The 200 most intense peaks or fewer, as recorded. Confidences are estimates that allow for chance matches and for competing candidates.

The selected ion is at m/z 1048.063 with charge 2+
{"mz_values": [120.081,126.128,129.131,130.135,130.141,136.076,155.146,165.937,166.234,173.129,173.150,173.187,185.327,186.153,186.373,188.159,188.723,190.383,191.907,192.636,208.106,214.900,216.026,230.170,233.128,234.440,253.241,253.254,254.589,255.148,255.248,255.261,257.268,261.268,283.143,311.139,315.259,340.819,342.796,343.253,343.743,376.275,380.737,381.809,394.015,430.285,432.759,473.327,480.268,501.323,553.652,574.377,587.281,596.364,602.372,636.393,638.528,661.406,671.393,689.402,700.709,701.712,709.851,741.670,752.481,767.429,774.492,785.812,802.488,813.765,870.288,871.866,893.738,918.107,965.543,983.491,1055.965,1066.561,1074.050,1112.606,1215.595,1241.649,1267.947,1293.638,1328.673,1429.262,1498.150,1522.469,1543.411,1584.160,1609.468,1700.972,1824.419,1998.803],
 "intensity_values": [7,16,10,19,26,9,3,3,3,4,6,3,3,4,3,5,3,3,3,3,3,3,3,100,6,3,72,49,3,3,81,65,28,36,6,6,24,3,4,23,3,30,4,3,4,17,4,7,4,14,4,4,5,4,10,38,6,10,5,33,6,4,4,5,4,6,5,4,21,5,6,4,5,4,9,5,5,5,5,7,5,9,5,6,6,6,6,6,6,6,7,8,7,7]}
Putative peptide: (+229.16)-ISATSIYFESMPYK(+229.16) (confidence 99%)
Mods: a TMT 6/10/11-plex tag on the N-terminus and a TMT 6/10/11-plex tag on K14
Elemental formula: C92[13C]8H153N17[15N]2O27S
Theoretical neutral mass: 2094.1113 Da
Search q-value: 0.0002
From protein: Serine hydroxymethyltransferase (MGAL_10B048734, A0A8B6GKD8)
Observed mass: 2094.111 Da
Residues whose order the peaks leave open: P12-Y13
Explained peaks: cleaved tag at 230.170, y3 at 636.393, b5 at 689.402, y1 at 376.275, tag reporter at 130.141, a1 at 315.259, b1 at 343.253, b6 at 802.488, tag reporter at 130.135, b2 at 430.285, tag reporter at 126.128, b3 at 501.323, tag reporter at 129.131, b4 at 602.372, a5 at 661.406, Y immonium at 136.076, b9 at 1241.649, b7 at 965.543, F immonium at 120.081, a3 at 473.327, b8 at 1112.606, y4 at 767.429, y8 at 1293.638, b10 at 1328.673, b5-H2O at 671.393, a6 at 774.492, y6 at 983.491, a4 at 574.377

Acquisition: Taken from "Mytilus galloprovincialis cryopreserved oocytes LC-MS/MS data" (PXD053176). Organism: Mytilus galloprovincialis. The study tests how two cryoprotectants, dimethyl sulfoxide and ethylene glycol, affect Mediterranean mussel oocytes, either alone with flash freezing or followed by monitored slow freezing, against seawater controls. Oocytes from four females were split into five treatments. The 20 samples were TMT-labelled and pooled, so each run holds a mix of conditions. Sample details: material: oocytes; multiplexed conditions: seawater control, DMSO 1.5 M, ethylene glycol 1.5 M, each cryoprotectant with flash freezing or monitored slow freezing; fraction: 7. The enzyme used for digestion was trypsin. These spectra were measured on LTQ Orbitrap Elite.